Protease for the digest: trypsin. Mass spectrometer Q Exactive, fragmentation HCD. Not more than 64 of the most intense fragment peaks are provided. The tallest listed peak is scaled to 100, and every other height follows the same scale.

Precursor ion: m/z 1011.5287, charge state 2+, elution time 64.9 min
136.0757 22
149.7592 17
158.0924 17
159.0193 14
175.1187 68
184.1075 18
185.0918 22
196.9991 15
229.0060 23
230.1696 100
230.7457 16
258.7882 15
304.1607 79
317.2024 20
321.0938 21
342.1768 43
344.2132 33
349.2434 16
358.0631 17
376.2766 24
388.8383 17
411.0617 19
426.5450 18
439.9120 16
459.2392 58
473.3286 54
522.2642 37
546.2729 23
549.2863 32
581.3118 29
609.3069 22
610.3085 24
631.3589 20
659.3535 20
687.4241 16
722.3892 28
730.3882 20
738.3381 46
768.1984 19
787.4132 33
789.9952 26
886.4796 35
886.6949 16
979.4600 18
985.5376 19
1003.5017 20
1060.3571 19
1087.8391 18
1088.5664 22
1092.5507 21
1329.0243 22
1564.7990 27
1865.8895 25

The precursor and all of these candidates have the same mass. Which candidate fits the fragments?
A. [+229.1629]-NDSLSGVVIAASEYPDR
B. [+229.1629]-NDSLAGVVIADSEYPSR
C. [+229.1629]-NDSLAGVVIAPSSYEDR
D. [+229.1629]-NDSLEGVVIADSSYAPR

The answer is [+229.1629]-NDSLAGVVIADSEYPSR, option B. Ion types: b and y; matched: 6 for A, 11 for B, 9 for C and 5 for D.

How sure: very likely
Assignments: 175.1187 is y1, 522.2642 is y4, 738.3381 is y6, 344.2132 is b1, 459.2392 is b2, 546.2729 is b3, 659.3535 is b4, 730.3882 is b5, 787.4132 is b6, 886.4796 is b7, 985.5376 is b8, 158.0924 is y1-NH3, 342.1768 is y3-NH3, 609.3069 is y11-H2O^2, 631.3589 is a4, 136.0757 is immonium Y, 230.1696 is tag ion